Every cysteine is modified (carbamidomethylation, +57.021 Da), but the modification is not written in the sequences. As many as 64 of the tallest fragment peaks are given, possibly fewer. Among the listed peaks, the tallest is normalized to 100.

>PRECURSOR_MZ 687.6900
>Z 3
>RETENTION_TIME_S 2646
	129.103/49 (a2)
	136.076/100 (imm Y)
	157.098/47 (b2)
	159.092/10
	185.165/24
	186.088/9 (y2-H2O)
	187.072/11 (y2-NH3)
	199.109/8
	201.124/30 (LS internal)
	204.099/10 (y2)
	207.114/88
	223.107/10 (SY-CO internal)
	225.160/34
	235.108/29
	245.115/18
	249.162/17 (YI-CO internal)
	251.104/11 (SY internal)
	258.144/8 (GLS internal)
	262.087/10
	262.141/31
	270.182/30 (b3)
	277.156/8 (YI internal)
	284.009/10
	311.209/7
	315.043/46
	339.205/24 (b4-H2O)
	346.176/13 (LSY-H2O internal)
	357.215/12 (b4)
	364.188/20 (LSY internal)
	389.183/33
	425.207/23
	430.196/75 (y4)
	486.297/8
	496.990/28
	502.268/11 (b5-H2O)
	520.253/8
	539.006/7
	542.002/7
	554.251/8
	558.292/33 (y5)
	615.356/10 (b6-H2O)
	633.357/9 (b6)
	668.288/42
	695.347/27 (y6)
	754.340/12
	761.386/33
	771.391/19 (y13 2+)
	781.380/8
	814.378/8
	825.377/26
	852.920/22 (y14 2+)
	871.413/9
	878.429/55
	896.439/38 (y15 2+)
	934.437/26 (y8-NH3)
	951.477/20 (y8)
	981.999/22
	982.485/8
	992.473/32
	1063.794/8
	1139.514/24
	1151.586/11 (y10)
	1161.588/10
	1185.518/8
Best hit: VGLSYIYNTVQQHKPEQG [secure]
Formula: C92H141N25O29 | Calculated monoisotopic mass: 2060.0327 Da | Error: +7.5 ppm | Share of listed intensity explained: 49% | Precursor neutral mass: 2060.048 Da | Order taken from the database: V1-G2, Y7-N8, T9-V10, P15-E16, Q17-G18
Further peaks fit a co-eluting peptide: AYGEVYAAVM(ox)NPINEYKD, charge 3, m/z 688.32; its peaks: b2 235.108; y2 262.141; y3 425.207; y4 554.251; y5 668.288; b7 754.340; y6 781.380; b8 825.377; y7 878.429; y8 992.473; y9 1139.514

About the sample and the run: Species of origin: Homo sapiens. The spectra were recorded with HCD fragmentation.